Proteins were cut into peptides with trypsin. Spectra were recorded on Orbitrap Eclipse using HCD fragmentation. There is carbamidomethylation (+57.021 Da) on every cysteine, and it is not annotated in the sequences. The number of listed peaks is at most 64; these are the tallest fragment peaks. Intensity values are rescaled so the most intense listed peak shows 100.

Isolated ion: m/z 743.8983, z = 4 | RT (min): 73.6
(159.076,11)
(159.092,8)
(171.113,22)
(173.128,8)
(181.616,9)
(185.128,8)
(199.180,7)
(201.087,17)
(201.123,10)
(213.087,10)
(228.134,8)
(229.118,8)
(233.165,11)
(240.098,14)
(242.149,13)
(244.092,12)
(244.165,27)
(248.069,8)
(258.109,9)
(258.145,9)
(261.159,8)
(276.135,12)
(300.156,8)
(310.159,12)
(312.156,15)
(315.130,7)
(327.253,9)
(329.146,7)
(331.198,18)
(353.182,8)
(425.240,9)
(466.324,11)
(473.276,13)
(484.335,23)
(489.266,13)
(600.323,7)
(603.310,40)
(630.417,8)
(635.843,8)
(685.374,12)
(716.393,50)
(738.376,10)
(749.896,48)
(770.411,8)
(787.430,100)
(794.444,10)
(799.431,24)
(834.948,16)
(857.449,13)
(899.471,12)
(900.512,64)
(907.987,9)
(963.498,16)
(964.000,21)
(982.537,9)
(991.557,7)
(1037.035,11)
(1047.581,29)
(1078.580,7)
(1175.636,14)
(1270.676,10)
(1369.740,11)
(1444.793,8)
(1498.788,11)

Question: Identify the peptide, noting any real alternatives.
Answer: {"LGASTSEAQVRVAVEVAEQFIALNGTSPK": 0.99}

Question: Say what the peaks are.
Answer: 244.165: y2 +PK; 331.198: y3 +S; 489.266: y5 +GT; 603.310: y6 +N; 716.393: y7 +L; 787.430: y8 +A; 900.512: y9 +I; 1047.581: y10 +F; 1175.636: y11 +Q; 171.113: b2 +LG; 242.149: b3 +A; 600.323: b12²⁺; 1270.676: b13 +A; 635.843: b13²⁺; 1369.740: b14 +V; 685.374: b14²⁺; 1498.788: b15 +E; 749.896: b15²⁺; 799.431: b16²⁺ +V; 834.948: b17²⁺ +A; 899.471: b18²⁺ +E; 963.498: b19²⁺ +Q; 1037.035: b20²⁺ +F; 159.076: int(AS); 185.128: int(IA); 201.087: int(EA); 201.123: int(VE-CO); 228.134: int(QV); 229.118: int(VE); 233.165: int(FI-CO); 240.098: int(EQ-H2O); 258.109: int(EQ); 261.159: int(FI); 276.135: int(QF); 300.156: int(AVE); 329.146: int(EAQ); 964.000: b19²⁺ iso1

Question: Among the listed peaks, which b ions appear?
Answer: b2, b3, b12, b13, b14, b15, b16, b17, b18, b19 and b20.